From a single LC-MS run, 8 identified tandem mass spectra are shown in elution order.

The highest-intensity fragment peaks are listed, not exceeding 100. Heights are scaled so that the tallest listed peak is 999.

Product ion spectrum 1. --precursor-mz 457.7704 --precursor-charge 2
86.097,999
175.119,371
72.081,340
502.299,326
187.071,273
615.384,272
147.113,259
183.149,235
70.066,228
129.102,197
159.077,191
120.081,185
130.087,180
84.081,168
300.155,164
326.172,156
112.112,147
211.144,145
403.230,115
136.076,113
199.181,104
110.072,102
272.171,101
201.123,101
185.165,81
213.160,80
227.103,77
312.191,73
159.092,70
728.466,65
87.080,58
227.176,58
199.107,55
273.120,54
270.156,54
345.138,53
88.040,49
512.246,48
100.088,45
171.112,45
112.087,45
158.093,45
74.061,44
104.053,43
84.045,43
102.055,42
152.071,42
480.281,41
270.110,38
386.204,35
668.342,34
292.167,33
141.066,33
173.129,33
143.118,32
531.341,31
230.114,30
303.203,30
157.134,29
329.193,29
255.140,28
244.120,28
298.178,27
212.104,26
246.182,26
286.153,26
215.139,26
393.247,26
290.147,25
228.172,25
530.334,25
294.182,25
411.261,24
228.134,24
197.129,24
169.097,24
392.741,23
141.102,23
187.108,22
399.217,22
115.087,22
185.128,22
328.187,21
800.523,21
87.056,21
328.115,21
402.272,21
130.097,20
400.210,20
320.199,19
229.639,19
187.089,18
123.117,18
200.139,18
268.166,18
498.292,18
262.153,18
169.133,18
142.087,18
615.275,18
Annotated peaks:
m/z 175.119: y1
m/z 290.147: y2
m/z 403.230: y3
m/z 502.299: y4
m/z 615.384: y5
m/z 728.466: y6
m/z 187.071: b2
m/z 300.155: b3
m/z 158.093: y1-17
m/z 273.120: y2-17
m/z 386.204: y3-17
m/z 88.040: a1
m/z 159.077: a2
m/z 157.134: int(AL-28)
m/z 185.128: int(AL)
m/z 185.165: int(LV-28)
m/z 199.181: int(LL-28)
m/z 213.160: int(LV)
m/z 227.176: int(LL)
m/z 328.187: int(VID)
m/z 72.081: V immonium
m/z 86.097: L/I immonium
m/z 112.087: R-17 immonium
Shortlist: {"DALLVIDR": 0.99}
Matched intensity: 47%; Bond coverage: 6 of 7; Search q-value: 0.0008; Source protein: MO25-like protein 2 (mop-25.2, O18211); Order taken from the database: D1-A2

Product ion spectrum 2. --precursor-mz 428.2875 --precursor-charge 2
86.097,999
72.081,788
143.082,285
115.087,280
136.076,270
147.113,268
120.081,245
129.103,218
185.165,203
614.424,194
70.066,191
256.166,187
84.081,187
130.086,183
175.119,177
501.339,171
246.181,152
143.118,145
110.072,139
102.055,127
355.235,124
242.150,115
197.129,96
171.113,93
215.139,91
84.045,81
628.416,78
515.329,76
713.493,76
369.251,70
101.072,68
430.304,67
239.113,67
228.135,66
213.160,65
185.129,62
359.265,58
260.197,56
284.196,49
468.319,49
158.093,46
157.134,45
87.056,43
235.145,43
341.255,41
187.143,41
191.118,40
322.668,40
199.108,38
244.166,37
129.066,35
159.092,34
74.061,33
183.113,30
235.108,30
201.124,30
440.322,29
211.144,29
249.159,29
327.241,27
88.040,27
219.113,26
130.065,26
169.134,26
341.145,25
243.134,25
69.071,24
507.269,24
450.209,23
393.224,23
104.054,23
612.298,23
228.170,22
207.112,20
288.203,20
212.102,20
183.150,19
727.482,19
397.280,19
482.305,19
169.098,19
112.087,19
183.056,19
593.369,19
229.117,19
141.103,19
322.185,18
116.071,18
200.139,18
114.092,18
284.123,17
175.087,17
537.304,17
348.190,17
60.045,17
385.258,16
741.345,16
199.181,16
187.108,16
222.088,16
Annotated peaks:
m/z 147.113: y1
m/z 246.181: y2
m/z 359.265: y3
m/z 430.304: y4
m/z 501.339: y5
m/z 614.424: y6
m/z 713.493: y7
m/z 143.082: b2
m/z 242.150: b3
m/z 355.235: b4
m/z 129.103: y1-18
m/z 130.086: y1-17
m/z 228.170: y2-18
m/z 341.255: y3-18
m/z 115.087: a2
m/z 327.241: a4
m/z 143.118: int(AV-28)
m/z 157.134: int(LA-28)
m/z 171.113: int(AV)
m/z 185.129: int(LA)
m/z 185.165: int(VL-28)
m/z 213.160: int(VL)
m/z 256.166: int(LAA)
m/z 284.196: int(AVL)
m/z 369.251: int(LAAL)
m/z 72.081: V immonium
m/z 84.081: K-17 immonium
m/z 86.097: L/I immonium
Shortlist: {"AAVLAALVK": 0.99}
Matched intensity: 61%; Bond coverage: 7 of 8; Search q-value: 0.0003; Source protein: Calpain clp-4 (clp-4, Q8IAA9); Order taken from the database: none

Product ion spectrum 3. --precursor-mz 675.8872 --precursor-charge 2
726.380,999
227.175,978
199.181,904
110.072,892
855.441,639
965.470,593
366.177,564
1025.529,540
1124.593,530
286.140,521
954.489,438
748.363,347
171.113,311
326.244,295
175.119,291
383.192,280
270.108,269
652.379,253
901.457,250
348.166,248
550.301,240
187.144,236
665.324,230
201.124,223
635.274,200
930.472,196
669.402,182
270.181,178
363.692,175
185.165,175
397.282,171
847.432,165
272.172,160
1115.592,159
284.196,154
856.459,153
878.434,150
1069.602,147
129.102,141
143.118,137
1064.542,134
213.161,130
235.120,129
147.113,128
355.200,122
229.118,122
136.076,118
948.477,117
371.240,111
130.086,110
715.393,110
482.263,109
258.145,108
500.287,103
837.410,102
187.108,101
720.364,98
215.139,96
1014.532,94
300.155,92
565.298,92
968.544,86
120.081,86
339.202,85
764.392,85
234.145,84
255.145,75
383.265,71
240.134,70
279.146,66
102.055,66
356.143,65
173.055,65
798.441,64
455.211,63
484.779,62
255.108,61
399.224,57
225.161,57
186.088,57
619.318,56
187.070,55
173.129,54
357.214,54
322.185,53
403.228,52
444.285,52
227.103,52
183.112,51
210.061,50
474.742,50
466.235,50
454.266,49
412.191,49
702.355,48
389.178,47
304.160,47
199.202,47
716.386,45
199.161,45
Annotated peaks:
m/z 175.119: y1
m/z 272.172: y2
m/z 371.240: y3
m/z 500.287: y4
m/z 726.380: y6
m/z 363.692: y6(2+)
m/z 954.489: y8
m/z 1025.529: y9
m/z 1124.593: y10
m/z 227.175: b2
m/z 326.244: b3
m/z 397.282: b4
m/z 255.145: y2-17
m/z 837.410: y7-18
m/z 199.181: a2
m/z 270.181: int(VAV)
m/z 284.196: int(IVA)
m/z 300.155: int(AVE)
m/z 356.143: int(EPE)
m/z 383.265: int(IVAV)
m/z 399.224: int(VAVE)
m/z 455.211: int(VEPE)
m/z 102.055: E immonium
Shortlist: {"LIVAVEPEEVPR": 0.99}
Matched intensity: 36%; Bond coverage: 8 of 11; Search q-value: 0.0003; Source protein: L-2-hydroxyglutarate dehydrogenase, mitochondrial (Y45G12B.3, Q9N4Z0); Order taken from the database: V5-E6, P7-E8

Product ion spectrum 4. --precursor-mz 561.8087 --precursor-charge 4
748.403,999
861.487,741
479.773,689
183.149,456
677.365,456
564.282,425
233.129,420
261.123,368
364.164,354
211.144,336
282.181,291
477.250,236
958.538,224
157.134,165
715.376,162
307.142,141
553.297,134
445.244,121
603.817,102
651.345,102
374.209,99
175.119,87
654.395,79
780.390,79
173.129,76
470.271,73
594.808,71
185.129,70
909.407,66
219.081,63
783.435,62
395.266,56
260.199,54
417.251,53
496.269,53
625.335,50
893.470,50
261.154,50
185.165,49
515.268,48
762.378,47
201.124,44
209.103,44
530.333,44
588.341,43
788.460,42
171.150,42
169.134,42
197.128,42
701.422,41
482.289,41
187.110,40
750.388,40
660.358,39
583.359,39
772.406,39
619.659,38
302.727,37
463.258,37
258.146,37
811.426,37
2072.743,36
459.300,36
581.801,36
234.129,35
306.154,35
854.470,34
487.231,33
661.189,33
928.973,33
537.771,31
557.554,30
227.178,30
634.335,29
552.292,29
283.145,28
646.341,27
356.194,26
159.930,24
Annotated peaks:
m/z 260.199: y2
m/z 459.300: y4
m/z 588.341: y5
m/z 701.422: y6
m/z 788.460: y7
m/z 463.258: y8(2+)
m/z 470.271: b4
m/z 583.359: b5
m/z 654.395: b6
m/z 783.435: b7
m/z 854.470: b8
m/z 496.269: b9(2+)
m/z 553.297: b10(2+)
m/z 603.817: b11(2+)
m/z 660.358: b12(2+)
m/z 772.406: b14(2+)
m/z 515.268: b14(3+)
m/z 893.470: b16(2+)
m/z 928.973: b17(2+)
m/z 619.659: b17(3+)
m/z 594.808: b11-18(2+)
m/z 651.345: b12-18(2+)
m/z 557.554: p-17(4+)
Shortlist: {"ARLELAEAHNTIHSLEAQLK": 0.90}
Matched intensity: 13%; Bond coverage: 15 of 19; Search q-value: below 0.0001; Source protein: Moesin/ezrin/radixin homolog 1 (erm-1, G5EGU8); Order taken from the database: A1-E4, L19-K20

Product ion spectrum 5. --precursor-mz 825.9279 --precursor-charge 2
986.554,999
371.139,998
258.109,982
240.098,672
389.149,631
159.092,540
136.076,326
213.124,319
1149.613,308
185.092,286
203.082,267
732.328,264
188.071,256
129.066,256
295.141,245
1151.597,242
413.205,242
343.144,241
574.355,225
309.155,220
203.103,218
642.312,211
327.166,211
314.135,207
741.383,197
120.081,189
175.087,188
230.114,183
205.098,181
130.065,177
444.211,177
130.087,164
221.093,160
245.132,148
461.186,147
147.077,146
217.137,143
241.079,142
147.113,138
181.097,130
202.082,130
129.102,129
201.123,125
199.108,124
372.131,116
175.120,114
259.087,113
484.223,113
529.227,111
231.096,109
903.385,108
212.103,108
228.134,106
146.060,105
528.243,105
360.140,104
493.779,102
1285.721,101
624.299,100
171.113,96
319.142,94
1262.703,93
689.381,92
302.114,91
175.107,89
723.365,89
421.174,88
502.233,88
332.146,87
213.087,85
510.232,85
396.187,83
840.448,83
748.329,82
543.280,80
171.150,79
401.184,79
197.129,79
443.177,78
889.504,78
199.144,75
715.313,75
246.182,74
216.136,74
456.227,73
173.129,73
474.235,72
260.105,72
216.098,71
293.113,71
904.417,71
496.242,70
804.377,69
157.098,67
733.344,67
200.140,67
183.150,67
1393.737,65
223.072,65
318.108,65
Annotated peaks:
m/z 147.113: y1
m/z 246.182: y2
m/z 574.355: y5
m/z 689.381: y6
m/z 889.504: y8
m/z 986.554: y9
m/z 493.779: y9(2+)
m/z 1149.613: y10
m/z 1262.703: y11
m/z 1393.737: y12
m/z 258.109: b2
m/z 389.149: b3
m/z 502.233: b4
m/z 129.102: y1-18
m/z 130.087: y1-17
m/z 240.098: b2-18
m/z 241.079: b2-17
m/z 371.139: b3-18
m/z 484.223: b4-18
m/z 230.114: a2
m/z 474.235: a4
m/z 413.205: int(PTVD)
m/z 444.211: int(VDTQ)
m/z 642.312: int(PTVDTQ)
m/z 136.076: Y immonium
Shortlist: {"EQMLYPTVDTQVVK": 0.99}
Matched intensity: 42%; Bond coverage: 9 of 13; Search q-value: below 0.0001; Source protein: Protein pat-12 (pat-12, Q95QA6); Order taken from the database: E1-Q2, T7-V8, T10-V12

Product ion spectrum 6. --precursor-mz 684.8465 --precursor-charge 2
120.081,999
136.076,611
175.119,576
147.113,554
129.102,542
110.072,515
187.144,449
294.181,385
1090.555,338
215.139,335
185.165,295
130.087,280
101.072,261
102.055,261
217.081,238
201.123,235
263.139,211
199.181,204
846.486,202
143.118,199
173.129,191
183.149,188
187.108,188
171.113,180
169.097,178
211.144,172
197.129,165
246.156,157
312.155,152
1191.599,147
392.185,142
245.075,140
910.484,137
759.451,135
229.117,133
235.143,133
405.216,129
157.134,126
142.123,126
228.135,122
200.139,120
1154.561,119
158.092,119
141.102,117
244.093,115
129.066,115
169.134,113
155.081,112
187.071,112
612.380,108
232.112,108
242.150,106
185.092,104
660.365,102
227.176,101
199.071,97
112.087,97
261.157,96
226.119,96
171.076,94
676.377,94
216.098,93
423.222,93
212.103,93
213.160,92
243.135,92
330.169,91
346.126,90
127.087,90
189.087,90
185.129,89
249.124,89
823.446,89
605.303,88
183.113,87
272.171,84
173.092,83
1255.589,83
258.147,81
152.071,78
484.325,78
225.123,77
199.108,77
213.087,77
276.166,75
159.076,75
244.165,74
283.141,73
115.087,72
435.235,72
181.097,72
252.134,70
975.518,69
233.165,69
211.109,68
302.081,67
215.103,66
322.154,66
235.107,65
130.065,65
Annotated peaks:
m/z 175.119: y1
m/z 322.154: y2
m/z 435.235: y3
m/z 676.377: y5
m/z 823.446: y6
m/z 910.484: y7
m/z 1154.561: y9
m/z 1255.589: y10
m/z 215.139: b2
m/z 330.169: b3
m/z 158.092: y1-17
m/z 484.325: y4-64
m/z 612.380: y5-64
m/z 759.451: y6-64
m/z 846.486: y7-64
m/z 975.518: y8-64
m/z 1090.555: y9-64
m/z 1191.599: y10-64
m/z 197.129: b2-18
m/z 312.155: b3-18
m/z 187.144: a2
m/z 346.126: int(TDE)
m/z 101.072: Q immonium
m/z 102.055: E immonium
m/z 112.087: R-17 immonium
m/z 120.081: F immonium
Shortlist: {"ITDESFQLLM[Oxidation]R": 0.99}
Matched intensity: 33%; Bond coverage: 9 of 10; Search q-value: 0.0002; Source protein: Glucose-6-phosphate isomerase (gpi-1, Q7K707); Order taken from the database: Q7-L8

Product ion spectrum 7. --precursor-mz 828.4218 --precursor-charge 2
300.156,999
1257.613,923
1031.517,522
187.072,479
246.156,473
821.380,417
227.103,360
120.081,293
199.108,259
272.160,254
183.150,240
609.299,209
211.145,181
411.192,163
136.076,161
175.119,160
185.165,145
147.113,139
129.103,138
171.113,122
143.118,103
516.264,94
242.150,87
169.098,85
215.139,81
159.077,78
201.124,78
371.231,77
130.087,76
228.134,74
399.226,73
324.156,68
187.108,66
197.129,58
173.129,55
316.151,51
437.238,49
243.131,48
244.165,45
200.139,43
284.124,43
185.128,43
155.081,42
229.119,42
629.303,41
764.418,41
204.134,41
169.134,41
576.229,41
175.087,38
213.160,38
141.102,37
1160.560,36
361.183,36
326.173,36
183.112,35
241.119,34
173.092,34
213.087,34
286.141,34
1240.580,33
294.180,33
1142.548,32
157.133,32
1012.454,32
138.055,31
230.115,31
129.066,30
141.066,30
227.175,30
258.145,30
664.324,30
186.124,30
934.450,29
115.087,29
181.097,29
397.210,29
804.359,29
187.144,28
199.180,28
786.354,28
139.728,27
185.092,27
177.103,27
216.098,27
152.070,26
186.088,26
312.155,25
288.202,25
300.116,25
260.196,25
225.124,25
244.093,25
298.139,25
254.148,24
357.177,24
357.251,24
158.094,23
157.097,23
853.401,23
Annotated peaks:
m/z 175.119: y1
m/z 246.156: y2
m/z 361.183: y3
m/z 609.299: y5
m/z 821.380: y7
m/z 411.192: y7(2+)
m/z 1031.517: y9
m/z 516.264: y9(2+)
m/z 1160.560: y10
m/z 1257.613: y11
m/z 629.303: y11(2+)
m/z 187.072: b2
m/z 300.156: b3
m/z 399.226: b4
m/z 158.094: y1-17
m/z 804.359: y7-17
m/z 1142.548: y10-18
m/z 1240.580: y11-17
m/z 159.077: a2
m/z 272.160: a3
m/z 371.231: a4
m/z 169.134: int(VP-28)
m/z 183.150: int(PL-28)
m/z 185.092: int(PD-28)
m/z 185.165: int(IV-28)
m/z 197.129: int(VP)
m/z 199.108: int(PE-28)
m/z 211.145: int(PL)
m/z 213.087: int(PD)
m/z 213.160: int(IV)
m/z 227.103: int(PE)
m/z 324.156: int(PEP)
m/z 326.173: int(VPE)
m/z 437.238: int(PEPL)
m/z 576.229: int(PDTFD)
m/z 120.081: F immonium
Shortlist: {"GEIVPEPLPDTFDAR": 0.99}
Matched intensity: 71%; Bond coverage: 10 of 14; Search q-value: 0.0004; Source protein: Cathepsin B-like cysteine proteinase 3 (cpr-3, P43507); Order taken from the database: G1-E2, P7-L8, P9-D10, T11-F12

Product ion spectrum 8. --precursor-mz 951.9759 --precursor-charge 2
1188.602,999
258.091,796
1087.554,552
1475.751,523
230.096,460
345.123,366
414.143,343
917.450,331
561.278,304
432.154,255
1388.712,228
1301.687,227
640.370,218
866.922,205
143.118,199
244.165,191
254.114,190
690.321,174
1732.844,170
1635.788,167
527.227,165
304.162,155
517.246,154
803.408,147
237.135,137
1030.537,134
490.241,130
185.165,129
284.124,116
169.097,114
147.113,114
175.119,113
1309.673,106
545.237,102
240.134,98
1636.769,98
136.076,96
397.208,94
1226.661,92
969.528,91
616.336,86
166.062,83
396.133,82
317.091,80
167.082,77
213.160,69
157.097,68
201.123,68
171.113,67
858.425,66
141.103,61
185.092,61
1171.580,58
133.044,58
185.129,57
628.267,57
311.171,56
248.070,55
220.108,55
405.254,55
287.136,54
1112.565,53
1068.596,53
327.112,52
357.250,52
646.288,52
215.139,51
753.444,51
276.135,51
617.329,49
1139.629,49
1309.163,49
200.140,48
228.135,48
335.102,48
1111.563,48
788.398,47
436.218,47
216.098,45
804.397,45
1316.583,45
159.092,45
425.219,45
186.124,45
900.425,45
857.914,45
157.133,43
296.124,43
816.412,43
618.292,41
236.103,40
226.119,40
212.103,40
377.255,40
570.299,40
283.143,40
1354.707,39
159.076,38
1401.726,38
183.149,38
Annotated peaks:
m/z 304.162: y2
m/z 490.241: y3
m/z 561.278: y4
m/z 690.321: y5
m/z 803.408: y6
m/z 917.450: y7
m/z 1030.537: y8
m/z 1087.554: y9
m/z 1188.602: y10
m/z 1301.687: y11
m/z 1388.712: y12
m/z 1475.751: y13
m/z 1635.788: y14
m/z 1732.844: y15
m/z 866.922: y15(2+)
m/z 171.113: b2
m/z 287.136: y2-17
m/z 900.425: y7-17
m/z 1171.580: y10-17
m/z 857.914: y15-18(2+)
m/z 143.118: a2
m/z 317.091: int(C[Carbamidomethyl]SS-18)
m/z 327.112: int(PC[Carbamidomethyl]S-18)
m/z 335.102: int(C[Carbamidomethyl]SS)
m/z 345.123: int(PC[Carbamidomethyl]S)
m/z 432.154: int(PC[Carbamidomethyl]SS)
m/z 545.237: int(PC[Carbamidomethyl]SSI)
m/z 646.288: int(PC[Carbamidomethyl]SSIT)
m/z 133.044: C(cam) immonium
m/z 159.092: W immonium
Shortlist: {"AVPC[Carbamidomethyl]SSITGLNLEAWRE": 0.99}
Matched intensity: 48%; Bond coverage: 14 of 16; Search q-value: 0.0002; Source protein: Peroxidase skpo-1 (skpo-1, Q20616); Order taken from the database: A1-V2, R16-E17

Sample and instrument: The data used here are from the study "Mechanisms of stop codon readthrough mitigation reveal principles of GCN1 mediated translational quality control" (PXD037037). The study covers Caenorhabditis elegans and Homo sapiens. The peptides come from proteins digested with trypsin. Acquisition: HCD on Q Exactive HF.